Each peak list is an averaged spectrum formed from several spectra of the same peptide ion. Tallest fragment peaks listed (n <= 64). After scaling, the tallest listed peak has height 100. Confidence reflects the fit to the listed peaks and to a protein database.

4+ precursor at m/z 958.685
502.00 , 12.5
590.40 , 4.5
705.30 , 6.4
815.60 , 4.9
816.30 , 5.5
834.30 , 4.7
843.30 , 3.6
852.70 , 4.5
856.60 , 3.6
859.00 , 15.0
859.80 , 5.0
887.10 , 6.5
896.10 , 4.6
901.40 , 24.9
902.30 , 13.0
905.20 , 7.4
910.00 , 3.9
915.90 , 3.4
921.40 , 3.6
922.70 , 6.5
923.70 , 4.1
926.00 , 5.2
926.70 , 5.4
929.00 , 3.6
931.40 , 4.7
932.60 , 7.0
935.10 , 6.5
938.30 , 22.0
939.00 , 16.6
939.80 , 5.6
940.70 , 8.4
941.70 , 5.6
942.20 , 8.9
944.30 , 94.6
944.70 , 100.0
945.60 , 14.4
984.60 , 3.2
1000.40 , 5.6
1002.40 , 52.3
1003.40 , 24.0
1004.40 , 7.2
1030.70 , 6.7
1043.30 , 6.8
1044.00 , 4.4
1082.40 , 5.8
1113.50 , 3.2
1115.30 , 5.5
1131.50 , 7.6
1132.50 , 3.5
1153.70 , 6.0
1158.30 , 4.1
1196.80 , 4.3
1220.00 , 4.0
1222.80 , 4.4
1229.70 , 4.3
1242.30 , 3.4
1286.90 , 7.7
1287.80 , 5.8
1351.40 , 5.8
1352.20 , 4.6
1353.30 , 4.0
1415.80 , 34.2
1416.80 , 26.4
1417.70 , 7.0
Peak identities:
- b24+++, 944.30
- y9, 1002.40
- b24++, 1415.80
- b23+++, 901.40
- y9 iso1, 1003.40
- y9++, 502.00
- b8 or y17-H2O++, 942.20
- y10, 1131.50
- y8, 905.20
- y6, 705.30
- y7-H2O, 816.30
- y7, 834.30
- b7, 843.30
- y10 iso1, 1132.50
Top candidate: KEQEAEKVDEEEKEKTEPASEEQEPAEDTDQAR
Confidence: 99%
Modified residues: none | Elemental formula: C155H247N43O70 | Monoisotopic mass: 3830.7090 Da | Intensity explained: 40% | Organism: Rattus norvegicus | Residues the ladder does not order: K1-K7, V8-Q23, D28-R33

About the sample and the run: The biological source of the sample is Rattus norvegicus. Ion dissociation was performed by CID. Fragments were measured at unit resolution, so match them within 0.5 m/z.